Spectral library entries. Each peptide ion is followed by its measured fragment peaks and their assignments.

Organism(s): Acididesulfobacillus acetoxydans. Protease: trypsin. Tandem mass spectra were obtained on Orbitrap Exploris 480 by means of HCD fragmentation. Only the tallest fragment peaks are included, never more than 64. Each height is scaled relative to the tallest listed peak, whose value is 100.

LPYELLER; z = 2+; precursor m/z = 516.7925
101.071	7
102.056	7 (immonium E)
104.054	6
120.081	8
129.066	4
129.103	13
136.076	42 (immonium Y)
146.061	7
158.093	5 (y(1)-NH3)
175.120	25 (y(1))
183.150	15 (a(2))
211.145	10 (b(2))
212.103	5
233.093	11
233.130	25
235.144	5
244.167	11
250.120	72
255.146	10
261.123	13
272.174	13
278.115	28
359.171	4
371.243	8
375.218	4
377.187	12
390.168	10 (internal-PYE)
417.249	7 (y(3))
421.259	7
451.246	4 (y(7)-H2O(2+))
460.250	86 (y(7)(2+))
484.327	13
490.256	13
499.272	5
503.254	5 (b(4))
530.334	21 (y(4))
550.300	18
571.786	13
579.324	7
593.306	4
597.410	6
598.414	7
608.824	4
623.302	4
637.303	11
641.364	5 (y(5)-H2O)
654.434	55
655.291	4
655.435	100
658.821	7
659.375	53 (y(5))
672.824	10
678.392	6
681.335	8
684.465	7
722.851	6
736.851	10
749.432	8
753.504	27
754.505	89
822.253	5
822.441	82 (y(6))
919.493	32 (y(7))
927.550	19
Estimated confidence: very high, 99%

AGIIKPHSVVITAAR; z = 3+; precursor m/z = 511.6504
101.072	13 (a(2))
110.072	13 (immonium H)
129.067	12 (b(2))
129.103	70
136.077	12
143.119	14
147.114	11
169.099	11
173.129	51
175.119	22 (y(1))
185.166	29 (internal-VI-CO)
201.125	26
213.161	17 (internal-VI)
235.121	28 (internal-PH)
242.152	25 (b(3))
249.164	12
282.184	11 (b(6)-NH3(2+))
317.196	12 (y(3))
359.226	21 (b(7)(2+))
367.228	10
393.738	25 (b(8)-H2O(2+))
402.743	38 (b(8)(2+))
411.751	15
418.244	70 (y(4))
426.211	39
429.275	15
438.280	22
443.270	28 (b(9)-H2O(2+))
452.276	16 (b(9)(2+))
462.280	19
468.277	11 (y(9)-H2O(2+))
476.272	13
477.284	25 (y(9)(2+))
480.203	10
482.299	12
487.974	11 (y(14)(3+))
488.309	11 (y(14)(3+) isotope)
502.218	10
505.647	14 (parent-H2O(3+))
516.802	24 (y(10)-H2O(2+))
525.808	68 (y(10)(2+))
531.328	96 (y(5))
557.264	9
589.858	31 (y(11)(2+))
610.354	40
630.395	100 (y(6))
637.393	9 (y(12)-H2O(2+))
646.403	32 (y(12)(2+))
656.334	12
676.373	13
713.299	11
717.451	10 (b(7))
723.432	36
729.471	29 (y(7))
731.456	12 (y(14)(2+))
745.393	13
755.402	18
809.390	30
816.502	43 (y(8))
822.502	20
832.457	17
854.479	13
953.566	10 (y(9))
1050.608	36 (y(10))
Estimated confidence: very high, 99%